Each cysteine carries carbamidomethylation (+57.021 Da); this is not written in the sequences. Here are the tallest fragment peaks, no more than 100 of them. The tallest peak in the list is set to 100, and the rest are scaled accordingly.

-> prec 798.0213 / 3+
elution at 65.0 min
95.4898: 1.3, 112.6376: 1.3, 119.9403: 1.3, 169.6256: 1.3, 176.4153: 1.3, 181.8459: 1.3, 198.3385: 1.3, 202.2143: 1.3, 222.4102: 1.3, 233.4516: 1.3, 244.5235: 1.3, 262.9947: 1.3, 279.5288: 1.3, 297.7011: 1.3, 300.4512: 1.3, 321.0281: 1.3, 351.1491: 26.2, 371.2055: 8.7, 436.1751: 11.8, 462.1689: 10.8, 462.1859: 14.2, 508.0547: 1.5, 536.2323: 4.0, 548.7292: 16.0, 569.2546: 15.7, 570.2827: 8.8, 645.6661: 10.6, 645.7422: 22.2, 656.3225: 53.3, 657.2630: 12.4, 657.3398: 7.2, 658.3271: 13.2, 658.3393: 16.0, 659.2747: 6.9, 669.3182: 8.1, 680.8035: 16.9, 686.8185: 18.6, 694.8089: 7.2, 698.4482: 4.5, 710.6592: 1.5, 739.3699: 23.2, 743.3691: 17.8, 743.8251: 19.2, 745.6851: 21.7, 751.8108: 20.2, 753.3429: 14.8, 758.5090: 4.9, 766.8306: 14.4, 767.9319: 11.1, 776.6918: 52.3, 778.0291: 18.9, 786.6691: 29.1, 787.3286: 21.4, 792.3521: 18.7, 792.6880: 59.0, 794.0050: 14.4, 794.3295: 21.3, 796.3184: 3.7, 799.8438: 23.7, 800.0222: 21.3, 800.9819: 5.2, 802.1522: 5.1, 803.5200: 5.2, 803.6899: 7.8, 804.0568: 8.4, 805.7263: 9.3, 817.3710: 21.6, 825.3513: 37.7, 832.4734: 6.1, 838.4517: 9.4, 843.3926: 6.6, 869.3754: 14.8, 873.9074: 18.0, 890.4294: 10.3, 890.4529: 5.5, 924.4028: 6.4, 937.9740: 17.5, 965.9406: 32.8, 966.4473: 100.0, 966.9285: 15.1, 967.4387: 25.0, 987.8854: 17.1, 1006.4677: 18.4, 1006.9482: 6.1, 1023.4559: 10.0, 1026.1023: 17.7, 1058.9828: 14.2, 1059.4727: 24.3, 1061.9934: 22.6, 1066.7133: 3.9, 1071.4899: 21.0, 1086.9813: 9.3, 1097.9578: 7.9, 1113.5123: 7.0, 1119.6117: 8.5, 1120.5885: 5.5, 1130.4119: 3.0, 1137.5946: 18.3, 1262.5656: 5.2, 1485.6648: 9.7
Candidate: unassigned
Measured neutral mass: 2391.042 Da

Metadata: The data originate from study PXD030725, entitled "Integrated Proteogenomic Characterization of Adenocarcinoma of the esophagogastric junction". The material is from Homo sapiens. Experimental condition: material: esophagogastric junction tissue. Proteolysis: trypsin. Acquired on autoflex.